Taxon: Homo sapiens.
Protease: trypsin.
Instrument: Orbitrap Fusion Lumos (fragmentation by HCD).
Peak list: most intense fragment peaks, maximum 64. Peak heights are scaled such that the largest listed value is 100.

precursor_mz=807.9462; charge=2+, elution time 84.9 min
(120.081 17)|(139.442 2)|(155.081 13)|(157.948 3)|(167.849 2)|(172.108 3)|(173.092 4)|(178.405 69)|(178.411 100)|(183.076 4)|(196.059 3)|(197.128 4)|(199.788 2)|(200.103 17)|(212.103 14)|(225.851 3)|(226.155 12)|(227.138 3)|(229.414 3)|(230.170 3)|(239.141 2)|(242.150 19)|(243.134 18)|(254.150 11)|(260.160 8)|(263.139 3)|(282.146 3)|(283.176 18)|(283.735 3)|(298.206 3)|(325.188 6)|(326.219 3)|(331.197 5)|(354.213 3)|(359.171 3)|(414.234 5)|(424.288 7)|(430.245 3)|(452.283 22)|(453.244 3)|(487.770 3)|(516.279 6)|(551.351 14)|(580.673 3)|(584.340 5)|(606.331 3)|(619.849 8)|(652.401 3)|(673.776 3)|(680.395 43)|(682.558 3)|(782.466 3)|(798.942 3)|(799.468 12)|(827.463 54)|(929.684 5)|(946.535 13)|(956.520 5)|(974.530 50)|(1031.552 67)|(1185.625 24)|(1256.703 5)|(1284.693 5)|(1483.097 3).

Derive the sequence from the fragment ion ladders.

The precursor has m/z 807.9462 and charge 2+, which gives a neutral mass of 1613.878 Da.

The y ions, taken from the C-terminus, build up from water plus a proton (19.018):
y2 260.160: +241.142 = a gap that could be L/I + Q
y3 331.197: +71.037 = A
y 584.340: +253.143 = a gap that could be P + R
Gap from the last y ion to MH+: 1030.55 = residues left unassigned

b ions in order from the N-terminus, measured from a proton (1.007):
b1 452.283: +451.276 = F with the terminal +304.21
b2 551.351: +99.068 = V
b3 680.395: +129.044 = E
b4 827.463: +147.068 = F
b5 974.530: +147.067 = F
b6 1031.552: +57.022 = G
b8 1185.625: +154.073 = a gap that could be G + P
b9 1284.693: +99.068 = V
From the last b ion to the whole peptide (MH+ - H2O): 312.18 = residues left unassigned

That gives (+304.21)-FVEFFG[154.073 Da]VA[241.142 Da]; these steps do not settle the rest.

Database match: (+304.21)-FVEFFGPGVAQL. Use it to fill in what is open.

Gap 154.073 -> PG (154.074)
Gap 241.142 -> QL (241.143)
The peptide's calculated mass is 1613.878 Da.

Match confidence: 0.99
Interpreted peaks: {"imm(F)": 120.081, "GP internal": 155.081, "AQ-CO internal": 172.108, "AQ internal": 200.103, "GPG internal": 212.103, "y2-H2O": 242.150, "y2-NH3": 243.134, "PGV internal": 254.150, "y2": 260.160, "PGVA internal": 325.188, "y3": 331.197, "FGPG internal": 359.171, "a1": 424.288, "b1": 452.283, "PGVAQ internal": 453.244, "b2": 551.351, "y6": 584.340, "a3": 652.401, "b3": 680.395, "precursor-H2O++": 798.942, "a4": 799.468, "b4": 827.463, "a5": 946.535, "b5-H2O": 956.520, "b5": 974.530, "b6": 1031.552, "b8": 1185.625, "a9": 1256.703, "b9": 1284.693}